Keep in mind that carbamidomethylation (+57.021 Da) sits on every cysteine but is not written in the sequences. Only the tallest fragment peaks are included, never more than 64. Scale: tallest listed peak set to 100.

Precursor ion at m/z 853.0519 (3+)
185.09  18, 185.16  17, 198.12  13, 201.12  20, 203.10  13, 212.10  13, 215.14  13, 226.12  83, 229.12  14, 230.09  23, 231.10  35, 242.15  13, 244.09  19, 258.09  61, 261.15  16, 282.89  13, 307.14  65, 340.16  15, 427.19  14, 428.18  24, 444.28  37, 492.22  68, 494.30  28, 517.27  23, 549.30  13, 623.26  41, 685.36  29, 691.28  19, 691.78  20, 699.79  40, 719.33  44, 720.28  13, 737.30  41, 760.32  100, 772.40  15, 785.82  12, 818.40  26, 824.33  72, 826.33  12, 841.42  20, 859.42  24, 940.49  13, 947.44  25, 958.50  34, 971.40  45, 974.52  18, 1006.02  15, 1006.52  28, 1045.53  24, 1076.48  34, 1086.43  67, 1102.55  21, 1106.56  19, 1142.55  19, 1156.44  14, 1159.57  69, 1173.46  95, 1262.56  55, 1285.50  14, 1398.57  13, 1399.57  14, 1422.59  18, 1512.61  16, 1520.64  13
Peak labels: 307.14 -> y2, 492.22 -> y4, 623.26 -> y5, 737.30 -> y6, 824.33 -> y7, 971.40 -> y8, 1086.43 -> y9, 1173.46 -> y10, 1398.57 -> y12, 699.79 -> y12++, 1512.61 -> y14, 685.36 -> b5, 772.40 -> b6, 859.42 -> b7, 958.50 -> b8, 1045.53 -> b9, 1102.55 -> b10, 1159.57 -> b11, 720.28 -> y6-NH3, 1156.44 -> y10-NH3, 691.28 -> y12-NH3++, 427.19 -> b3-NH3, 841.42 -> b7-H2O, 940.49 -> b8-H2O, 1142.55 -> b11-NH3, 198.12 -> internal PQ-CO, 201.12 -> internal LS, 212.10 -> internal GGP, 226.12 -> internal PQ, 242.15 -> internal QL, 340.16 -> internal GGPQ, 428.18 -> internal PQSD, 691.78 -> y12-NH3++ 13C, 1399.57 -> y12 13C
Peptide matches:
- KWEQLSSVSGGPQSDFSNMGQCK	99%
Modifications: only the fixed ones
Elemental formula: C107H165N31O38S2
Calculated monoisotopic mass: 2556.1373 Da
Precursor error: -1.3 ppm
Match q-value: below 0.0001
Source protein: Metalloendopeptidase (MEP1B, A0A671UT47)
Location: 281-303
Precursor neutral mass: 2556.134 Da
Stretches of unproven order: K1-L5, P12-Q13, G20-Q21, C22-K23

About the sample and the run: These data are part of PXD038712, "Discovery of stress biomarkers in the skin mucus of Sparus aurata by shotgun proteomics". Derived from Sparus aurata. The sample: material: skin mucus; treatment: hypoxia. Enzyme used for proteolysis: trypsin. Instrument used: Q Exactive.